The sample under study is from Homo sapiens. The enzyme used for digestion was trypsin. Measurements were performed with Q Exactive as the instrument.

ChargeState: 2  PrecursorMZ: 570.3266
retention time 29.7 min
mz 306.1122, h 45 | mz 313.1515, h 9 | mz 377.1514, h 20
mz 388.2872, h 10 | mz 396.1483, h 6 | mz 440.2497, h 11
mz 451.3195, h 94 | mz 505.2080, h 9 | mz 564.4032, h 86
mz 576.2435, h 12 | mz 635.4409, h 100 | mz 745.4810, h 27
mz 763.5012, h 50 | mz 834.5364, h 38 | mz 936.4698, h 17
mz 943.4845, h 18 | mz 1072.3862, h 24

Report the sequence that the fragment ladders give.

The precursor ion (m/z 570.3266, charge 2+) has a neutral mass of 1138.639 Da.

The y series goes from the C-terminus, and its starting value is water plus a proton (19.018):
y1 451.3195: +432.3017 = K(+304.21)
y2 564.4032: +113.0837 = L/I
y3 635.4409: +71.0377 = A
y4 763.5012: +128.0603 = Q
y5 834.5364: +71.0352 = A
How far from the last y ion to MH+? 305.11 = a gap (residues unknown)

b-ion series, N-terminus onward, starting at 1.007 (a proton):
b? 306.1122: +305.1049 = a gap (residues unknown)
b? 377.1514: +71.0392 = A
b? 505.2080: +128.0566 = Q
b? 576.2435: +71.0355 = A
The last b ion falls 545.39 short of MH+ minus water, which corresponds to tentatively K(+304.21) + L/I, order unknown

That gives {305.1049}AQALK(tmtpro); these steps do not settle the rest. I and L are not distinguished.

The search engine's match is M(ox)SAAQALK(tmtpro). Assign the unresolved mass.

M(ox)SA weighs 305.105, for the gap of 305.1049.
Total: 1138.634 Da calculated, 1138.639 Da from the precursor.

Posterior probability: 99%
Fragment matches: [(306.1122, "b3"), (313.1515, "b4-CH4SO"), (377.1514, "b4"), (451.3195, "y1"), (505.2080, "b5"), (564.4032, "y2"), (576.2435, "b6"), (635.4409, "y3"), (763.5012, "y4"), (834.5364, "y5")]